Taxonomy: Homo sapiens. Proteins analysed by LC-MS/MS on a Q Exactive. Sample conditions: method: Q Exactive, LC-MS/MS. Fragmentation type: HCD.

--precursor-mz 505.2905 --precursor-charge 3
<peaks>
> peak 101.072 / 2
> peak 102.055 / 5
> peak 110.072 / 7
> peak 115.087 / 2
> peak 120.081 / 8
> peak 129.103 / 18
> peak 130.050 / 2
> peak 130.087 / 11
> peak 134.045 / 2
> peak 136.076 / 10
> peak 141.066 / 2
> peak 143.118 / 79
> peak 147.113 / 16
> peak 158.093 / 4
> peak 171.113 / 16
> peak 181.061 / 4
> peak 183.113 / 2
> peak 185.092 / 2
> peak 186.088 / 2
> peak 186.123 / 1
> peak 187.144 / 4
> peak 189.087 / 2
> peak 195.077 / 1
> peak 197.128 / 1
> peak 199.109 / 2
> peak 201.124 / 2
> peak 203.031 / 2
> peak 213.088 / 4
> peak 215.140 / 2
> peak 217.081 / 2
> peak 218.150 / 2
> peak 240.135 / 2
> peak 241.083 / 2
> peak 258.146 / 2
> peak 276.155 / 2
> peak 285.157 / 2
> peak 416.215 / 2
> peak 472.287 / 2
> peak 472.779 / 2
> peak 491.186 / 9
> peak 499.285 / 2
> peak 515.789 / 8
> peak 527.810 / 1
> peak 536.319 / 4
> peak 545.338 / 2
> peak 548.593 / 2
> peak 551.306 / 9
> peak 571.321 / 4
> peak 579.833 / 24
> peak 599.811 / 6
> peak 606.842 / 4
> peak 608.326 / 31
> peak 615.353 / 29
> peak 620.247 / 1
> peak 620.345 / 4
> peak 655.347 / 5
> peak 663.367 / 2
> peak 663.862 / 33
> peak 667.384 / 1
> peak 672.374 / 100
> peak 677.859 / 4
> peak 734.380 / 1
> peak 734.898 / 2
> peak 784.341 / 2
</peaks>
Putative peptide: GLNASQIRELREK (0.99)
Elemental formula: C63H112N22O21; Calculated mass: 1512.8372 Da; Precursor mass error: +8.2 ppm; Share of listed intensity explained: 70%; Backbone bonds with an ion: 8 of 12; Protein match: Endoplasmin (HSP90B1, P14625); Observed mass: 1512.850 Da; Residues whose order the peaks leave open: G1-L2, I7-E9, L10-R11
Fragment ions:
101.072  imm. Q
102.055  imm. E
129.103  y1-H2O
130.087  y1-NH3
143.118  a2
147.113  y1
158.093  int(NA-CO)
171.113  b2
186.088  int(NA)
258.146  y2-H2O
276.155  y2
285.157  b3
472.287  y7++
499.285  precursor-H2O+++
527.810  y8-NH3++
536.319  y8++
545.338  y4
571.321  y9-NH3++
579.833  y9++
606.842  y10-NH3++
615.353  y10++
663.367  y11-H2O++
663.862  y11-NH3++
672.374  y11++